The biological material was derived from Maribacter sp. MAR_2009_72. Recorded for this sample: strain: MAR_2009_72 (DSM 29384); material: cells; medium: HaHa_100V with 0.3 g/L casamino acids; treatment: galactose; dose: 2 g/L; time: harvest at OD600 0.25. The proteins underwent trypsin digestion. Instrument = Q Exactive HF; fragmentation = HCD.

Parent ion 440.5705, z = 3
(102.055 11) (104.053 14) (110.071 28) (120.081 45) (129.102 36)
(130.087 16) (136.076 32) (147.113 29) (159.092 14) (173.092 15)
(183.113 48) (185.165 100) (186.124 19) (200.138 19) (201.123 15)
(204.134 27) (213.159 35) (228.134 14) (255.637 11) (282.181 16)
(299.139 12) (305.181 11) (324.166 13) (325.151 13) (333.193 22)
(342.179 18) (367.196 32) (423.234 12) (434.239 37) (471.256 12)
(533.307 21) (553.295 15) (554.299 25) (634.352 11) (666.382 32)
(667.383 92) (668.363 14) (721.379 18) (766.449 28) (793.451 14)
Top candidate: QVNVSASTVTWK
Est. probability: 0.99
Formula: C58H94N16O19 | Mass error: +1.2 ppm | Precursor neutral mass: 1318.690 Da | Stretches of unproven order: Q1-V2, V4-A6
Annotation:
y3	434.239
y1-H2O	129.102
y1	147.113
y2	333.193
y4	533.307
a2	200.138
y6	721.379
b3	342.179
y1-NH3	130.087
b2	228.134
imm(W)	159.092
b3-NH3	325.151
b3-H2O	324.166
b4-H2O	423.234
y5	634.352